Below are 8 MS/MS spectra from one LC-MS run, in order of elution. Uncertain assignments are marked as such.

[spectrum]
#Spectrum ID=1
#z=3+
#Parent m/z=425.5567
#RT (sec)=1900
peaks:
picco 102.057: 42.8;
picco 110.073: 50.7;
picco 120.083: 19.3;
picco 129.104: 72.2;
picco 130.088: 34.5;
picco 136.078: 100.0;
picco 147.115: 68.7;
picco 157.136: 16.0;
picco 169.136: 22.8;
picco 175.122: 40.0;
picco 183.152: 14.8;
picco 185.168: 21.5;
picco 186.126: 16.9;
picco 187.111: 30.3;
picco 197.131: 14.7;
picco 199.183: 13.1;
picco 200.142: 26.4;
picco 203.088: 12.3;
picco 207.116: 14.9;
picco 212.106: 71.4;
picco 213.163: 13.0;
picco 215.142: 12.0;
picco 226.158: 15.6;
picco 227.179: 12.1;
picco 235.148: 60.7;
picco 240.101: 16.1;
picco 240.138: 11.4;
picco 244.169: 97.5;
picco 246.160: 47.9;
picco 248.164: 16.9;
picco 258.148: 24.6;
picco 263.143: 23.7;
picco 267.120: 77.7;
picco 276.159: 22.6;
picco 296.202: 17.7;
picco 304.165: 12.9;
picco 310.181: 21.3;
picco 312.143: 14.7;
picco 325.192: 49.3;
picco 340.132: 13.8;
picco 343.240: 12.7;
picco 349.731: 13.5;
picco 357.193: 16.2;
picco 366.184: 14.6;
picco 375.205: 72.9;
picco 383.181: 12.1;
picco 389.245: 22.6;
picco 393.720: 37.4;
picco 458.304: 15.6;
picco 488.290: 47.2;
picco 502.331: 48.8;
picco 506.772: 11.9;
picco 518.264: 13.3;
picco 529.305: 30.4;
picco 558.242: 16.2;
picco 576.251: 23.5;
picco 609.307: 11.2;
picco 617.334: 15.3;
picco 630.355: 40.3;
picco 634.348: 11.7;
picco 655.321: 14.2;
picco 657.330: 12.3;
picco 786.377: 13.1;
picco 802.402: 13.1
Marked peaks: 375.21 y3; 246.16 y2; 488.29 y4; 102.06 imm(E); 175.12 y1; 357.19 y3-H2O; 617.33 y5; 786.38 b7; 657.33 b6
Sequences that fit:
1. NKGIDEEIEAR via the M+1 peak	highly likely, 90%

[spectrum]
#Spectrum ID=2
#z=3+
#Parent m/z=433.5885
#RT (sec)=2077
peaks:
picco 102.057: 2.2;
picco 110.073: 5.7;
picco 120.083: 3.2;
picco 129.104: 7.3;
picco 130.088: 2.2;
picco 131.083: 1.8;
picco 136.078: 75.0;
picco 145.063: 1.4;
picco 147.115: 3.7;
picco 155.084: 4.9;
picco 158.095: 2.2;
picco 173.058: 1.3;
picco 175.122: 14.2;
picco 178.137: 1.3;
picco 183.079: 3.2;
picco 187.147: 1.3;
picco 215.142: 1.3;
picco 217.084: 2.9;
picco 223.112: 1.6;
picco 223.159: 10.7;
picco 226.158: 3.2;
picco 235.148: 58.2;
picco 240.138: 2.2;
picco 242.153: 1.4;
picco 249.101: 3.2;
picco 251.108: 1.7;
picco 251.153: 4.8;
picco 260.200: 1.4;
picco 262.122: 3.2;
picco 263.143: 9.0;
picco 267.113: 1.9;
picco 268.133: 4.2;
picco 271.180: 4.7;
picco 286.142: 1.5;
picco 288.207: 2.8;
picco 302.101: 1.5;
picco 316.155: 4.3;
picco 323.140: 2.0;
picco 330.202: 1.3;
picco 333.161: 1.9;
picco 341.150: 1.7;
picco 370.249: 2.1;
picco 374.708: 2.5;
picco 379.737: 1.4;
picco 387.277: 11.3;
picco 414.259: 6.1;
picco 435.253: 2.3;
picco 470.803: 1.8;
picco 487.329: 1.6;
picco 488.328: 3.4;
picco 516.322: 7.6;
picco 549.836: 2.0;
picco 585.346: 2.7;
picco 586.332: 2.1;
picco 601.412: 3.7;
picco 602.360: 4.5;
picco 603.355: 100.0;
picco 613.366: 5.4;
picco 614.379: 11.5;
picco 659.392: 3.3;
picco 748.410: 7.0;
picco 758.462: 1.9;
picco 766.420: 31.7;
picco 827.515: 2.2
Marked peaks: 129.10 y1-H2O; 414.26 y8^2; 602.36 y6; 147.12 y1; 183.08 b2-H2O; 585.35 y12^2; 827.52 y8; 102.06 a1; 130.09 y1-NH3; 549.84 y11^2; 470.80 y9^2; 341.15 b4-H2O; 487.33 y5; 260.20 y2
Sequences that fit:
1. EAGTLPKN(deam)GAVLK	highly likely, 90%

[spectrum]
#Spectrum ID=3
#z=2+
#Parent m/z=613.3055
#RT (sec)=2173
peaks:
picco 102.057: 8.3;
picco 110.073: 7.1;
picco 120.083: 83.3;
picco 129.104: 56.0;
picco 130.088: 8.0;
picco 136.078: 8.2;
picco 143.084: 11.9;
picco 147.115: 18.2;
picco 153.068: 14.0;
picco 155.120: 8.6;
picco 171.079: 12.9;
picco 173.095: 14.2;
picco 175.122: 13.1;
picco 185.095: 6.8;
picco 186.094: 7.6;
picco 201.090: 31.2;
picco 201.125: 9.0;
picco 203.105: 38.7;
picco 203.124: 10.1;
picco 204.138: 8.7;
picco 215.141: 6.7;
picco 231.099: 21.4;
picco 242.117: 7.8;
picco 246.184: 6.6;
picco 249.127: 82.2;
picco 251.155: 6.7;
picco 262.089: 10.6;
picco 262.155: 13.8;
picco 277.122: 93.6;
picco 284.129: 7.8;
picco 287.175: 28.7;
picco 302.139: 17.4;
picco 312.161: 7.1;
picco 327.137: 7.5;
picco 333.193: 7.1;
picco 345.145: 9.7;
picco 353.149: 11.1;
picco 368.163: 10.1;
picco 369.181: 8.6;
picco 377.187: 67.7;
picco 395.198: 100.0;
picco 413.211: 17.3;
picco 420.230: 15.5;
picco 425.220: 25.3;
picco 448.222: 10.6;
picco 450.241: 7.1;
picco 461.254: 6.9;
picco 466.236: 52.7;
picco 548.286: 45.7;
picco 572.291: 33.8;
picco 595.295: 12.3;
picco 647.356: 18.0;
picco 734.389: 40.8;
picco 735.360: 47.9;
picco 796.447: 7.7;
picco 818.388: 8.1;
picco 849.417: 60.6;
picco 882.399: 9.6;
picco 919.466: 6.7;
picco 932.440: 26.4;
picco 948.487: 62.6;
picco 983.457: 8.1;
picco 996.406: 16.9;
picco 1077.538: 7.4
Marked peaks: 277.12 b2; 120.08 imm(F); 249.13 a2; 948.49 y9; 849.42 y8; 466.24 y9-NH3^2; 548.29 y5; 734.39 y7; 647.36 y6; 302.14 int(VDS); 175.12 y1; 102.06 imm(E); 284.13 int(VDS-H2O); 1077.54 y10; 333.19 y3; 461.25 y4
Sequences that fit:
1. FEVDSVSQTGR via the M+1 peak	almost certain, 99%

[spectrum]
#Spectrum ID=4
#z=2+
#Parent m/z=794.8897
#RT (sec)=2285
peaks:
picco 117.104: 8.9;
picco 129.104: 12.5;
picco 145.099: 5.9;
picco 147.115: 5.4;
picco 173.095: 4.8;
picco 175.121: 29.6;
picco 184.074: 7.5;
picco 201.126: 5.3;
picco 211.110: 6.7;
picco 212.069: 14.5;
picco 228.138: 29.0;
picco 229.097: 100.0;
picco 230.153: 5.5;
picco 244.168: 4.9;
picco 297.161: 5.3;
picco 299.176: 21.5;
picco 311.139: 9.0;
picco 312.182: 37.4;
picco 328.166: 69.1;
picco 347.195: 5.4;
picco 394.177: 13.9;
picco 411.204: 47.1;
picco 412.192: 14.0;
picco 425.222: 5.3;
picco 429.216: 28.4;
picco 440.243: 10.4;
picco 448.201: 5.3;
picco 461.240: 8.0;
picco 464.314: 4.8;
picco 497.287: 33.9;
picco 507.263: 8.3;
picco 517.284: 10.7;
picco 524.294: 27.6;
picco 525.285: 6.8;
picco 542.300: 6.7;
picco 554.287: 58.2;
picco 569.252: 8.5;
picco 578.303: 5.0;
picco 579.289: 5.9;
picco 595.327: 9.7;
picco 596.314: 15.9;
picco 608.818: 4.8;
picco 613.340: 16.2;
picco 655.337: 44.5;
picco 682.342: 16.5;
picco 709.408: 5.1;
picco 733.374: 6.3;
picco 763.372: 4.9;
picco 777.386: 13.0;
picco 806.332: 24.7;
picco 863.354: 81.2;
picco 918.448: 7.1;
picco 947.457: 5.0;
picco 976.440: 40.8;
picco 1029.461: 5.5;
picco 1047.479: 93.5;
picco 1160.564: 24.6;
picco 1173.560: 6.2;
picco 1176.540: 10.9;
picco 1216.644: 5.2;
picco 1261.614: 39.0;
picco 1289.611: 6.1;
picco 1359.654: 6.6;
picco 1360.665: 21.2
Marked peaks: 229.10 b2; 1047.48 y10; 863.35 y8; 328.17 b3; 554.29 y5; 411.20 b4-H2O; 655.34 y6; 976.44 y9; 1261.61 y12; 312.18 y2; 175.12 y1; 429.22 b4; 524.29 b5-H2O; 806.33 y7; 1160.56 y11; 613.34 b6; 596.31 b6-NH3; 212.07 b2-NH3; 412.19 b4-NH3; 440.24 y3; 595.33 b6-H2O; 311.14 b3-NH3; 542.30 b5; 1029.46 y10-H2O; 201.13 int(VT)
Sequences that fit:
1. NNVTIAIGC(triox)TGGQHR	highly likely, 90%

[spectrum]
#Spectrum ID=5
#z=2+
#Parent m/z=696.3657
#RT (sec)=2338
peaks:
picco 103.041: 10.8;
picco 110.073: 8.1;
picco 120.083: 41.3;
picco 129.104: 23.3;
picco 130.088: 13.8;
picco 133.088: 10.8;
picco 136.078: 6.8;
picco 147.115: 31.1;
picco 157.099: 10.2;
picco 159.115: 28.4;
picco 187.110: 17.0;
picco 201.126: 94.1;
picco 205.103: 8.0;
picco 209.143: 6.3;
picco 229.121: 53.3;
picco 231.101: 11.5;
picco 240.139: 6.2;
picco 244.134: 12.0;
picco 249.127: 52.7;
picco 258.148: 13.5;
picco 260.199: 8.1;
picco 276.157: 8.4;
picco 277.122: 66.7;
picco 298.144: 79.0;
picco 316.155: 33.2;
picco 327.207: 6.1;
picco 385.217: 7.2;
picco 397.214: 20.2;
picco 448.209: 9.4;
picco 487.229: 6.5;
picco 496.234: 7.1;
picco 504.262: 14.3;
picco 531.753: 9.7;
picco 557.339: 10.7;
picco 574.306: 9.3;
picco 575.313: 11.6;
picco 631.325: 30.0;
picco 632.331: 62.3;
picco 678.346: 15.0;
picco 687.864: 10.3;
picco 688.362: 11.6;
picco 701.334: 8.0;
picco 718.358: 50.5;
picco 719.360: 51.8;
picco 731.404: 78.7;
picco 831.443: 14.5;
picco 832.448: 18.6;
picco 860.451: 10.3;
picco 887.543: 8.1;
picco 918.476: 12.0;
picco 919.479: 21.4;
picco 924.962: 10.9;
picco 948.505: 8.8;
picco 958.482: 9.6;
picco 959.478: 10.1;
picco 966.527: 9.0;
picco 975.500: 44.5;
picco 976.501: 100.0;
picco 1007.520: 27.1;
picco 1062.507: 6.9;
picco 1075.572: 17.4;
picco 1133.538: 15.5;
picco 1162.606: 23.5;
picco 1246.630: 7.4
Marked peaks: 976.50 y10 iso1; 201.13 a2; 298.14 b3-H2O; 632.33 y6 iso1; 229.12 b2; 719.36 y7 iso1; 718.36 y7; 975.50 y10; 316.16 b3; 147.12 y1; 631.33 y6; 129.10 y1-H2O; 919.48 y9 iso1; 397.21 b4-H2O; 832.45 y8 iso1; 831.44 y8; 130.09 y1-NH3; 258.15 y2-NH3; 244.13 int(SVG); 918.48 y9; 575.31 y5 iso1; 959.48 y10-NH3 iso1; 958.48 y10-NH3; 574.31 y5; 701.33 y7-NH3
Sequences that fit:
1. DISVGSLSGGNQQK via the M+2 peak	almost certain, 99%

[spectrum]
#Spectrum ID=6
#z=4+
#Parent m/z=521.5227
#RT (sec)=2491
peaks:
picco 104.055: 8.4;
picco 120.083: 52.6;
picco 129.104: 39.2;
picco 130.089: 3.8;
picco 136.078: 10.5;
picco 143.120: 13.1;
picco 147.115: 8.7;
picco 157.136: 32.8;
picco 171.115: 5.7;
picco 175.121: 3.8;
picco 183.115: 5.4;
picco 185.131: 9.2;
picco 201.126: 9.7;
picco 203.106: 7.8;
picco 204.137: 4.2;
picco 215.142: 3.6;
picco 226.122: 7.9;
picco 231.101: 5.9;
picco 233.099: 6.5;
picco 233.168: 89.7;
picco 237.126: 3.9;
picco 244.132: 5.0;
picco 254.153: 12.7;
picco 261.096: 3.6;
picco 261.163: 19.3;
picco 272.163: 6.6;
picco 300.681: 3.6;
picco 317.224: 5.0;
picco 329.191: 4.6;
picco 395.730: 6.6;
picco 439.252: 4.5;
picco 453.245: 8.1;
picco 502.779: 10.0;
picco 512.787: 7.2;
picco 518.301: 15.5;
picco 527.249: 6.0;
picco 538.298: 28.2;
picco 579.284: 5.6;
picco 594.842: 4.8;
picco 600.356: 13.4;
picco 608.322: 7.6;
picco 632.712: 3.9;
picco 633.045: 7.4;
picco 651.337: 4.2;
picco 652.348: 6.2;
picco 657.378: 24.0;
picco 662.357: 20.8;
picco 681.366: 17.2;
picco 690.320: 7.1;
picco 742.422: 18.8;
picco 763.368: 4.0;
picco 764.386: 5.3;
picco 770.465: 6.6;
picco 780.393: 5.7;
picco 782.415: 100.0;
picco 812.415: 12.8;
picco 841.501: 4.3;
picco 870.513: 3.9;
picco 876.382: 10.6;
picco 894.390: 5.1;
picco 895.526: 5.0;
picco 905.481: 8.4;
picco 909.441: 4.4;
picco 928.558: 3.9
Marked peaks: 538.30 y10^2; 662.36 y6; 876.38 b8-H2O; 136.08 imm(Y); 502.78 y9^2; 905.48 y8; 453.25 y8^2; 203.11 a2; 690.32 b6-H2O; 395.73 y7^2; 527.25 b5-H2O; 231.10 b2; 894.39 b8; 244.13 y4-NH3^2; 594.84 y11^2; 175.12 y1
Sequences that fit:
1. ETAKDYADIAVDKGTEISR via the M+1 peak	almost certain, 99%

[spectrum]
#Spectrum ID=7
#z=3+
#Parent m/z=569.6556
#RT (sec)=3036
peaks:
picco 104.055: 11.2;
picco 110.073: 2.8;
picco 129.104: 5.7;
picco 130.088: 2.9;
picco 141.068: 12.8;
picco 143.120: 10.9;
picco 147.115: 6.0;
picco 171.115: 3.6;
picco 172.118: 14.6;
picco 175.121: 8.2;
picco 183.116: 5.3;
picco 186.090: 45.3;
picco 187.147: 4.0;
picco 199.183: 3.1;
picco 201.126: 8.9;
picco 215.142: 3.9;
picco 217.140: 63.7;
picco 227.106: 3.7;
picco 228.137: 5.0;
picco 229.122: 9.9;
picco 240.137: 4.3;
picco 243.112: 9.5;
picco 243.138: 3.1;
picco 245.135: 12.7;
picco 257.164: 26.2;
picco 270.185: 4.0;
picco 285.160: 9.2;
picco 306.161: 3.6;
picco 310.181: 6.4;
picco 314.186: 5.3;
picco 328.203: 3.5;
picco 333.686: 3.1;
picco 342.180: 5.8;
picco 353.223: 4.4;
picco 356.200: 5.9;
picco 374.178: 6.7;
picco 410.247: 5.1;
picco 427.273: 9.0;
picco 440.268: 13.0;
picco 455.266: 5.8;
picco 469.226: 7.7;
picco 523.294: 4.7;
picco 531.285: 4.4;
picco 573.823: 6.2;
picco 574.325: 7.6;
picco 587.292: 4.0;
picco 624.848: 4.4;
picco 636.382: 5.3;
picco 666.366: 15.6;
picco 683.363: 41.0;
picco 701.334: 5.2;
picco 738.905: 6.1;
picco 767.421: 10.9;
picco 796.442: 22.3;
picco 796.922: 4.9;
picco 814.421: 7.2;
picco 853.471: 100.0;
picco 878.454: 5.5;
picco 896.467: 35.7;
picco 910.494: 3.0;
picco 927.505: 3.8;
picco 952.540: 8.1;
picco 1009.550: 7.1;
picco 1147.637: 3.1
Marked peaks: 666.37 y6; 440.27 y4; 285.16 y5^2; 175.12 y1; 814.42 b7; 701.33 b6; 624.85 b11-H2O^2; 927.51 b8; 333.69 y6^2; 110.07 imm(H)
Sequences that fit:
1. HYLETGILLPEPPAR via the M+1 peak	more likely than not, 75%
2. none of these	less likely, 25%

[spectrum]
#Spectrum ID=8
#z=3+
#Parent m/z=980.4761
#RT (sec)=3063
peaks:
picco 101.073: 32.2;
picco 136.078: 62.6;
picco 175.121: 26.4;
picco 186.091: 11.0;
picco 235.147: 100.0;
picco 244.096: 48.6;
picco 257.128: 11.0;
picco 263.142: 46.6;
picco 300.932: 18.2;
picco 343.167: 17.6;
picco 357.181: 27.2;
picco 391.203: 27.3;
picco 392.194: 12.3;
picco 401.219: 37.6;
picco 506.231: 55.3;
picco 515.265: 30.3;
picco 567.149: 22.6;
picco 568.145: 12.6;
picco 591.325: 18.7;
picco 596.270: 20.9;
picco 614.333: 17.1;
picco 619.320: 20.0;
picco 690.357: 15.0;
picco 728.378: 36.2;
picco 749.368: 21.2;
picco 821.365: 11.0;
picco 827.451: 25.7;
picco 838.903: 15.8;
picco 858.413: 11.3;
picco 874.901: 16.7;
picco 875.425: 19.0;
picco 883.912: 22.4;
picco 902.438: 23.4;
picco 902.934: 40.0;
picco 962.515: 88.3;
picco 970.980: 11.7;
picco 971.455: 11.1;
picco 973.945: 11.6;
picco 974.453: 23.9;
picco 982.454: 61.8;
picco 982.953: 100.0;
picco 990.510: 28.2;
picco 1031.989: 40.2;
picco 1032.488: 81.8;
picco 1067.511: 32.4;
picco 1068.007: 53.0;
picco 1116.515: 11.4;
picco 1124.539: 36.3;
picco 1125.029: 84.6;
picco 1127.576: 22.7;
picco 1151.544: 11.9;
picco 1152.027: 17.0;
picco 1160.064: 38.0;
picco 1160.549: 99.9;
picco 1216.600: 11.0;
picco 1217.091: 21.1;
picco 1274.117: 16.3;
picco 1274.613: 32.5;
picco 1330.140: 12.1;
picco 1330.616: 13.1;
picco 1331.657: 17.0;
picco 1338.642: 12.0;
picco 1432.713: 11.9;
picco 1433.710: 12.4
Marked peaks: 235.15 a2; 982.95 y17^2 iso1; 1032.49 y18^2 iso1; 136.08 imm(Y); 982.45 y17^2; 506.23 b4; 1068.01 y19^2 iso1; 244.10 int(QD); 263.14 b2; 1031.99 y18^2; 902.93 y16^2 iso1; 401.22 y3; 1124.54 y20^2; 728.38 y6; 1274.61 y23^2 iso1; 1067.51 y19^2; 101.07 imm(Q); 515.27 y4; 990.51 y8; 391.20 b3; 357.18 int(QDL); 175.12 y1; 827.45 y7; 974.45 b18^2; 902.44 y16^2; 1127.58 y9; 1217.09 y22^2 iso1; 619.32 b5; 591.33 a5; 343.17 int(VQD); 614.33 y5; 1331.66 y11; 1274.12 y23^2; 690.36 b6; 1433.71 y12 iso1; 1432.71 y12; 1151.54 y21-NH3^2; 973.95 y17-NH3^2; 858.41 b8-NH3; 257.13 int(ANA); 1216.60 y22^2; 186.09 int(AN)
Sequences that fit:
1. YVQDLANAVC(cam)GANETGFHYVNVNPER via the M+2 peak	highly likely, 95%

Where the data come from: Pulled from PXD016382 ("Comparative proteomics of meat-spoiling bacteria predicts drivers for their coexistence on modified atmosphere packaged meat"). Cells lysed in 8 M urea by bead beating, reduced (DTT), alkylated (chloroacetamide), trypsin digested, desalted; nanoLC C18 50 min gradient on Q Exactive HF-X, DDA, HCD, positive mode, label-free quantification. Sample conditions: material: bacterial cells; medium: meat simulation medium; time: exponential growth phase. The proteins were cleaved with trypsin. Fragmentation: HCD; instrument: Q Exactive HF-X.